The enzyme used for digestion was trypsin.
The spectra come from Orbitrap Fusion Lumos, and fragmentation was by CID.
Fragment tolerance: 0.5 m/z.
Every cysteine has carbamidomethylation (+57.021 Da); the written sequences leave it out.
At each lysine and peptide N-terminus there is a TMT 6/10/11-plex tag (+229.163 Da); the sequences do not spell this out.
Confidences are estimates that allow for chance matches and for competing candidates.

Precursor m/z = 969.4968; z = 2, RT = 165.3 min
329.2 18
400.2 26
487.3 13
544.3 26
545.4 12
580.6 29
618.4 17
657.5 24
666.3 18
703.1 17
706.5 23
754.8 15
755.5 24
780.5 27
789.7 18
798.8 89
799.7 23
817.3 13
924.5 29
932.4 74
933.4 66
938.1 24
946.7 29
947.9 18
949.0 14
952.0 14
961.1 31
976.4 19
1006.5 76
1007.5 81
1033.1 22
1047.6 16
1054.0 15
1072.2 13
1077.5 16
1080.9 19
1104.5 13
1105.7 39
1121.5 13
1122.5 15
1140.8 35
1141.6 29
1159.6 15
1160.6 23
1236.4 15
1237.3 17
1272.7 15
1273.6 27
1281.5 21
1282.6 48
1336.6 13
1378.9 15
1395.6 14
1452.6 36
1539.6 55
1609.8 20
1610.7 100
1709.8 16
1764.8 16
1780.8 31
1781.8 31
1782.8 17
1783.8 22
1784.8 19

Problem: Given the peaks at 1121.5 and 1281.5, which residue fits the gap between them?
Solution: The observed gap, 160.0, agrees with the residue mass of cysteine (C) with carbamidomethylation, 160.0.

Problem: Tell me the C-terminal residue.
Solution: Arginine, i.e. R.

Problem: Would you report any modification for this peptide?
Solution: None.

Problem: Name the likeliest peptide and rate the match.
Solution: VASGICDNLLTCVMR
Probability correct: 99%

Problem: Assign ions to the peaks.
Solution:
b1	329.2
b2	400.2
b3	487.3
b4	544.3
b4 13C	545.4
b5	657.5
y5	666.3
b6	817.3
b7	932.4
y8	1006.5
y9-NH3	1104.5
y9	1121.5
b9	1159.6
b10	1272.7
y10	1281.5
y14	1609.8

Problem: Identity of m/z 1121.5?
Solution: m/z 1121.5 = y9; the last 9 residues (DNLLTCVMR), charge 1+.

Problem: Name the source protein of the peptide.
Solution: Phosphopantothenoylcysteine decarboxylase (PPCDC, Q96CD2), residues 111 to 125.

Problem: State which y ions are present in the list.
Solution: y5, y8, y9, y10 and y14.